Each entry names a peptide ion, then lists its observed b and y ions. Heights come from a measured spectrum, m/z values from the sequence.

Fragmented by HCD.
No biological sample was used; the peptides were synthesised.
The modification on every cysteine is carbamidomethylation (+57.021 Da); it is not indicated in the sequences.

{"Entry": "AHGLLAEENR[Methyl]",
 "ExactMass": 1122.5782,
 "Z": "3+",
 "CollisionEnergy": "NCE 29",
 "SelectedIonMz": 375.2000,
 "mzs": [189.13, 209.10, 266.12, 303.18, 379.21, 432.22, 492.29, 561.26, 563.33, 632.30, 692.37],
 "intensities": [31, 34, 71, 69, 86, 100, 74, 93, 33, 33, 4],
 "label": ["y1", "b2", "b3", "y2", "b4", "y3", "b5", "y4", "b6", "y5", "b7"]}

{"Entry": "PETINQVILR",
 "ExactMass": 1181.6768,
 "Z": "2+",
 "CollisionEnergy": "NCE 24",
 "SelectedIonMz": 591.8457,
 "mzs": [175.12, 227.10, 288.20, 328.15, 371.73, 401.29, 441.23, 478.80, 500.36, 543.32, 555.28, 628.41, 683.34, 742.46, 782.40, 855.54, 895.49, 956.59, 1008.57, 1085.63],
 "intensities": [16, 79, 18, 39, 1, 21, 15, 4, 20, 3, 6, 20, 6, 66, 7, 29, 6, 100, 4, 23],
 "label": ["y1", "b2", "y2", "b3", "y6²⁺", "y3", "b4", "y8²⁺", "y4", "y9²⁺", "b5", "y5", "b6", "y6", "b7", "y7", "b8", "y8", "b9", "y9"]}

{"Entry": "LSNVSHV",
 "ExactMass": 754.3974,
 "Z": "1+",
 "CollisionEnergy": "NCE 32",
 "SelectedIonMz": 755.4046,
 "mzs": [201.12, 255.15, 315.17, 342.18, 414.23, 441.25, 501.27, 555.29, 638.33, 642.32],
 "intensities": [4, 100, 24, 82, 13, 9, 9, 10, 34, 9],
 "label": ["b2", "y2", "b3", "y3", "b4", "y4", "b5", "y5", "b6", "y6"]}

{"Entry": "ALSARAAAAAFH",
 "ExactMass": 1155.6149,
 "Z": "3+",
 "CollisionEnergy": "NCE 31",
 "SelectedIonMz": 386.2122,
 "mzs": [156.08, 185.13, 303.15, 374.18, 443.24, 445.22, 486.75, 516.26, 543.30, 641.37, 658.33, 712.41, 783.45],
 "intensities": [100, 10, 16, 4, 4, 3, 46, 2, 6, 1, 2, 2, 3],
 "label": ["y1", "b2", "y2", "y3", "y9²⁺", "y4", "y10²⁺", "y5", "y11²⁺", "b7", "y7", "b8", "b9"]}

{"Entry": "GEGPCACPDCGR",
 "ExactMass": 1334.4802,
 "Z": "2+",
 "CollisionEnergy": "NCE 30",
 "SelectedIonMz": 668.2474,
 "mzs": [175.12, 187.07, 232.14, 244.09, 341.15, 382.64, 392.17, 498.18, 501.18, 507.20, 546.70, 572.21, 575.22, 604.25, 732.24, 764.28, 835.32, 995.35, 1092.40, 1149.42],
 "intensities": [2, 7, 6, 7, 1, 1, 26, 6, 3, 8, 68, 6, 49, 100, 7, 69, 49, 21, 8, 8],
 "label": ["y1", "b2", "y2", "b3", "b4", "y6²⁺", "y3", "y8²⁺", "b5", "y4", "y9²⁺", "b6", "y10²⁺", "y5", "b7", "y6", "y7", "y8", "y9", "y10"]}

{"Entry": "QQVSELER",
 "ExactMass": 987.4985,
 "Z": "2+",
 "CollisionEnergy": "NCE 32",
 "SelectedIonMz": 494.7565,
 "mzs": [175.12, 257.12, 304.16, 356.19, 366.70, 417.25, 546.29, 633.32, 732.39, 860.45],
 "intensities": [18, 7, 8, 1, 2, 24, 18, 100, 70, 6],
 "label": ["y1", "b2", "y2", "b3", "y6²⁺", "y3", "y4", "y5", "y6", "y7"]}

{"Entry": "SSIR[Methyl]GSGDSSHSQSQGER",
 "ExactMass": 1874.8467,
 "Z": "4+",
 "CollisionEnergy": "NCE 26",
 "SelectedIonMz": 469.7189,
 "mzs": [175.07, 175.12, 229.64, 361.18, 387.69, 463.21, 464.72, 489.24, 508.23, 515.29, 530.24, 543.25, 551.75, 567.93, 576.27, 586.77, 596.95, 609.26, 637.77, 650.80, 681.29, 694.31, 704.33, 709.80, 774.37, 791.36],
 "intensities": [10, 2, 2, 14, 2, 2, 4, 4, 3, 1, 11, 6, 13, 100, 6, 1, 65, 4, 10, 5, 2, 4, 3, 2, 3, 7],
 "label": ["b2", "y1", "b4²⁺", "y3", "b8²⁺", "b14³⁺", "y8²⁺", "y4", "y9²⁺", "b5", "y15³⁺", "b11²⁺", "y10²⁺", "y16³⁺", "y5", "b12²⁺", "y17³⁺", "y11²⁺", "y12²⁺", "b13²⁺", "y13²⁺", "b14²⁺", "y6", "y14²⁺", "b8", "y7"]}

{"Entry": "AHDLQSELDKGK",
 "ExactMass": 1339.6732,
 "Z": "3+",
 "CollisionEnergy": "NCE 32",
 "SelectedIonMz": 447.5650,
 "mzs": [147.11, 166.62, 204.13, 209.10, 224.13, 280.67, 283.14, 324.13, 326.66, 332.23, 345.20, 388.71, 437.21, 447.26, 452.74, 509.28, 560.34, 565.27, 566.80, 652.30, 689.38, 776.41, 781.35, 904.47, 1009.46],
 "intensities": [7, 6, 48, 93, 3, 19, 11, 100, 5, 71, 1, 8, 76, 83, 2, 3, 98, 39, 8, 20, 25, 47, 10, 4, 2],
 "label": ["y1", "y3²⁺", "y2", "b2", "y4²⁺", "y5²⁺", "b5²⁺", "b3", "b6²⁺", "y3", "y6²⁺", "y7²⁺", "b4", "y4", "y8²⁺", "y9²⁺", "y5", "b5", "y10²⁺", "b6", "y6", "y7", "b7", "y8", "b9"]}

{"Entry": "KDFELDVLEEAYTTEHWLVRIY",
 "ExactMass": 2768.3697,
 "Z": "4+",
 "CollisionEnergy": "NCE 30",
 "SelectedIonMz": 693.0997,
 "mzs": [182.08, 244.13, 295.17, 374.68, 391.20, 424.21, 451.27, 480.76, 493.78, 520.24, 545.28, 550.33, 558.30, 603.97, 608.83, 609.80, 633.32, 641.66, 645.32, 659.35, 663.42, 740.88, 748.35, 776.40, 840.92, 847.42, 849.50, 905.44, 960.50, 961.99, 986.56, 1011.52, 1069.03, 1089.55, 1115.60, 1216.65, 1218.59, 1289.63, 1317.69],
 "intensities": [9, 4, 4, 4, 2, 7, 16, 7, 10, 9, 8, 13, 4, 1, 22, 6, 13, 4, 1, 59, 13, 89, 59, 71, 80, 100, 16, 83, 31, 22, 10, 1, 1, 14, 4, 4, 4, 2, 2],
 "label": ["y1", "b2", "y2", "b6²⁺", "b3", "b7²⁺", "y3", "b8²⁺", "y7²⁺", "b4", "b9²⁺", "y4", "y8²⁺", "y14³⁺", "y9²⁺", "b10²⁺", "b5", "y15³⁺", "b11²⁺", "y10²⁺", "y5", "y11²⁺", "b6", "y12²⁺", "y13²⁺", "b7", "y6", "y14²⁺", "b8", "y15²⁺", "y7", "y16²⁺", "y17²⁺", "b9", "y8", "y9", "b10", "b11", "y10"]}

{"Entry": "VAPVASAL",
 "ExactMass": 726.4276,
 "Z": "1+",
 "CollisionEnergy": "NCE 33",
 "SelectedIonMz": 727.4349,
 "mzs": [171.11, 203.14, 268.17, 290.17, 361.21, 367.23, 438.27, 460.28, 525.30, 557.33, 596.34, 628.37],
 "intensities": [4, 8, 100, 2, 8, 20, 13, 1, 9, 53, 5, 4],
 "label": ["b2", "y2", "b3", "y3", "y4", "b4", "b5", "y5", "b6", "y6", "b7", "y7"]}

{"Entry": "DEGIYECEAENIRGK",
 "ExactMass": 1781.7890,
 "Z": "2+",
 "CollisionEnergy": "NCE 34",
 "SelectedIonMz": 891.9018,
 "mzs": [147.11, 204.13, 245.08, 302.10, 360.24, 415.18, 473.32, 538.76, 578.25, 587.36, 603.28, 684.81, 716.40, 741.36, 769.87, 787.44, 916.48, 1076.52, 1205.56, 1368.62],
 "intensities": [3, 3, 40, 100, 10, 14, 5, 7, 2, 13, 4, 11, 10, 2, 5, 22, 14, 26, 23, 21],
 "label": ["y1", "y2", "b2", "b3", "y3", "b4", "y4", "y9²⁺", "b5", "y5", "y10²⁺", "y11²⁺", "y6", "y12²⁺", "y13²⁺", "y7", "y8", "y9", "y10", "y11"]}